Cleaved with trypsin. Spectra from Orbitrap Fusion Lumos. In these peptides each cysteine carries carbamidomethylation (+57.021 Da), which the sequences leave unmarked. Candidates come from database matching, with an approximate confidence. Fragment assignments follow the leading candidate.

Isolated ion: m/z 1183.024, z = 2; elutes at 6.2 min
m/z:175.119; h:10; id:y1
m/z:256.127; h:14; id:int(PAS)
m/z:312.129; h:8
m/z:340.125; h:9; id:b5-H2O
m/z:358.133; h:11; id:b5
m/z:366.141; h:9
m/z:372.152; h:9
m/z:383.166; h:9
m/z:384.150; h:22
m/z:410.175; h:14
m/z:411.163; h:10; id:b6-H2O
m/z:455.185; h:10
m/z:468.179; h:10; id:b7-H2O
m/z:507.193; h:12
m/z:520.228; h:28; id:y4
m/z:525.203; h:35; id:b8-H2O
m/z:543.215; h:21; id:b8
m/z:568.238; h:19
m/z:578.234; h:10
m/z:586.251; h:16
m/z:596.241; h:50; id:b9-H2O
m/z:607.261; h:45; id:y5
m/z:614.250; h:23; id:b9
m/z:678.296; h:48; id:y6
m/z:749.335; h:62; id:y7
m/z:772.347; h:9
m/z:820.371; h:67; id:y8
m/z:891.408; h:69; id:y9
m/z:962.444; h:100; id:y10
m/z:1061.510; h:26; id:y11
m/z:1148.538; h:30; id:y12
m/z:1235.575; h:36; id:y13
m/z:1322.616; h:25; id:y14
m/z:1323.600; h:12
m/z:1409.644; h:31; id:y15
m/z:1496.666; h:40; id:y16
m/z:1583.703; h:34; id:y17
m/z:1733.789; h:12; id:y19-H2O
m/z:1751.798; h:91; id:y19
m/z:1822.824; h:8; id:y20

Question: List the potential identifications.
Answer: ADGGGAGGAPASSSSSSVAAAAASGQCR
Confidence in the match: 99%

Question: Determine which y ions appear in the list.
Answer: y1, y4, y5, y6, y7, y8, y9, y10, y11, y12, y13, y14, y15, y16, y17, y19 and y20.

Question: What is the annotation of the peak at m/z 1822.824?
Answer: What appears at m/z 1822.824 is y20, namely the last 20 residues (APASSSSSSVAAAAASGQCR), charge 1+.